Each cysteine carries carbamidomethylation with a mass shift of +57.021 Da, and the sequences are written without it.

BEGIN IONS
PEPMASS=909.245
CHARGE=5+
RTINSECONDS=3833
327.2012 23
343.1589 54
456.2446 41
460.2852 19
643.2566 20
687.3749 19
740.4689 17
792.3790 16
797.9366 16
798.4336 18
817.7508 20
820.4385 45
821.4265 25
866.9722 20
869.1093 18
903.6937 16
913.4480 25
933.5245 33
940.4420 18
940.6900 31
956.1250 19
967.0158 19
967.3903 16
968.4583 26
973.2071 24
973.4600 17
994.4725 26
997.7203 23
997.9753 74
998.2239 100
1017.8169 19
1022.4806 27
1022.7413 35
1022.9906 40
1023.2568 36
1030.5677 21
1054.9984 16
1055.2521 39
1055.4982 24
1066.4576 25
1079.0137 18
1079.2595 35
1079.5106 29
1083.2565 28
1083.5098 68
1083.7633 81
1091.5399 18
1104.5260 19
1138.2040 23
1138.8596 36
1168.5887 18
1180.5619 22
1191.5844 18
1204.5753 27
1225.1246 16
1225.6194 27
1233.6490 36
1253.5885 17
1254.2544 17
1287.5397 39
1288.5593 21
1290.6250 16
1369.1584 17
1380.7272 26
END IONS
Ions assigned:
* 460.2852 = y4
* 820.4385 = y7 +CTV
* 933.5245 = y8 +L
* 1233.6490 = y11 +GDK
* 1380.7272 = y12 +F
* 797.9366 = y14²⁺ +TL
* 1030.5677 = y18²⁺
* 687.3749 = y18³⁺
* 1225.1246 = y21²⁺ +NCD
* 1017.8169 = y27³⁺
* 1180.5619 = y31³⁺
* 327.2012 = b3 +LVN
* 456.2446 = b4 +E
* 1104.5260 = b20²⁺
* 798.4336 = y14²⁺ 13C
* 1225.6194 = y21²⁺ 13C
Possible peptides: {"LVNEVTEFAKTCVADESAENCDKSLHTLFGDKLCTVATLR": "very likely, 90%"}
Modifications: only the fixed ones
Monoisotopic mass: 4541.1877 Da
Source protein: Albumin (ALB, P02768)
Taxon: Homo sapiens
Precursor neutral mass: 4541.189 Da
Order not shown by the fragments: L1-N3, V5-A9, K10-V13, A14-E19, C21-D22, K23-H26, T27-L28, G30-K32, C34-V36, A37-R40

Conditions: Biological source: Homo sapiens. Sample conditions: material: urine; method: MStern blot, Q Exactive, 75 min gradient, DDA. The peptides result from digestion with trypsin. Fragmentation was done with HCD.